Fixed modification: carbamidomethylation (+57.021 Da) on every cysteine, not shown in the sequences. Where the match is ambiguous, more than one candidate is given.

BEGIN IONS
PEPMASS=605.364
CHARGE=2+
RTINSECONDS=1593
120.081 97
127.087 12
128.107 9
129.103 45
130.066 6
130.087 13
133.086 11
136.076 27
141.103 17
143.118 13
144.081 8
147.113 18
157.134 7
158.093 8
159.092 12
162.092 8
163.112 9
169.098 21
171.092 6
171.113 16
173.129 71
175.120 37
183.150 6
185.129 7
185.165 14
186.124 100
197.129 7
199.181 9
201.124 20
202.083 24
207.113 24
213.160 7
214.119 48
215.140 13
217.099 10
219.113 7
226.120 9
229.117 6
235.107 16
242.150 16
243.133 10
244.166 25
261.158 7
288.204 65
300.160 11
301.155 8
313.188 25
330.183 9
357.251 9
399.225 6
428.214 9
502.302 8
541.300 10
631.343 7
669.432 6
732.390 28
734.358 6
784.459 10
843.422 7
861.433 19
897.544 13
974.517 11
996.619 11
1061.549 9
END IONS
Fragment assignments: {"y1+ +K": 147.113, "y2+ +P": 244.166, "y3+ +L": 357.251, "y6+ +ALQ": 669.432, "y7+ +D": 784.459, "y8+ +L": 897.544, "y9+ +V": 996.619, "b2+ +NV": 214.119, "b3+ +V": 313.188, "b5+ +LD": 541.300, "y1-H2O+": 129.103, "y1-NH3+": 130.087, "a2+": 186.124, "internal-VLDA": 399.225, "internal-DALQ": 428.214}
Matches:
1) NVVLDALQLPK | 0.99
Chemical formula: C55H96N14O16; Intensity explained: 30%; Organism: Homo sapiens; Residues the ladder does not order: N1-V2, A6-Q8
Likely interfering peptide: FSLETEVDLR, 2+, precursor 604.81. Ions: y1+ 175.120, b2+ 235.107, y2+ 288.204, y4+ 502.302, y5+ 631.343, y6+ 732.390, y7+ 861.433, y8+ 974.517, y9+ 1061.549

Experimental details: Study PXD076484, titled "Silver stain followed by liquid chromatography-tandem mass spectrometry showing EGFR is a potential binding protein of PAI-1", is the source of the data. Organism(s): Homo sapiens. The sample: strain: Panc-1; material: pancreatic ductal adenocarcinoma cells; treatment: pull-down with bait Flag-PAI-1; extract: anti-Flag immunoprecipitate. Peptides were produced with trypsin as the protease. Measured on Q Exactive Plus (HCD).